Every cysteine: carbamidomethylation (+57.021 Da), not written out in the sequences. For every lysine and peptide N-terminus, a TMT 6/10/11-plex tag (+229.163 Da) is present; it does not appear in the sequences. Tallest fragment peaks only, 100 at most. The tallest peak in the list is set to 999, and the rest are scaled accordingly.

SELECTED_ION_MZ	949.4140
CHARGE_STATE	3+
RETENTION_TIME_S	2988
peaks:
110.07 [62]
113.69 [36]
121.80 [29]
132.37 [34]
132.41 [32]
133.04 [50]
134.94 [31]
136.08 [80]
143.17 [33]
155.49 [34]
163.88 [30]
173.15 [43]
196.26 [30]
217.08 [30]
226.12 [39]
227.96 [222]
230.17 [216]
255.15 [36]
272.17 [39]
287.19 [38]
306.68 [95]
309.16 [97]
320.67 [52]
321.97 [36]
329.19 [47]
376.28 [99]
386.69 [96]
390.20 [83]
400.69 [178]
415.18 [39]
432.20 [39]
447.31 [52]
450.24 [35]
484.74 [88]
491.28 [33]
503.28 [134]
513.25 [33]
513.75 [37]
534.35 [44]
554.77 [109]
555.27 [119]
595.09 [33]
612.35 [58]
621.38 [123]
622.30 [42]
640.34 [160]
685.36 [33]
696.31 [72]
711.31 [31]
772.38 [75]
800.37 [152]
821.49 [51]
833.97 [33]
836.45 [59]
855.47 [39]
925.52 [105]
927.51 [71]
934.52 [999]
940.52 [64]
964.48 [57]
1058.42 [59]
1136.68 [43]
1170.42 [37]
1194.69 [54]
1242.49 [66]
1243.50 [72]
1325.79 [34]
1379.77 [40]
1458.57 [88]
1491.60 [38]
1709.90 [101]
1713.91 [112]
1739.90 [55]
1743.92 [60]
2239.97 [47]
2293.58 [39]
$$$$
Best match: CLHCPAGTYVSEGQNSCTYCPR, 99%
Modified residues: only the fixed ones
Formula: C114[13C]4H181N34[15N]O39S4
Mass error: -1.5 ppm
Bonds covered: 11 of 21
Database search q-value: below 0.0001
Taxon: Drosophila melanogaster
Precursor neutral mass: 2845.220 Da
Ions assigned: y2 (272.17); y3 (432.20); y5 (696.31); y10 (1242.49); y12 (1458.57); b1 (390.20); b2 (503.28); b3 (640.34); b3^2 (320.67); b4 (800.37); b4^2 (400.69); b6^2 (484.74); b7^2 (513.25); y2-NH3 (255.15); y3-NH3 (415.18); b8-H2O^2 (554.77); a3 (612.35); a4 (772.38); internal PAG (226.12); immonium H (110.07); immonium C(cam) (133.04); immonium Y (136.08); intact tag (230.17); b7^2+i (513.75); b8-H2O^2+i (555.27); y10+i (1243.50)

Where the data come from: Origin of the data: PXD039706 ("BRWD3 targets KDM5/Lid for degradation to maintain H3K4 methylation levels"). The origin of the sample is Drosophila melanogaster. Recorded for this sample: material: embryos; time: 18-24 h after egg laying; extract: anti-HA immunoprecipitation; mixed conditions: BRWD3-HA IP and Oregon-R control IP, 3 replicates each. The peptides result from digestion with trypsin. For these measurements the instrument was Orbitrap Fusion and fragmentation was done by HCD.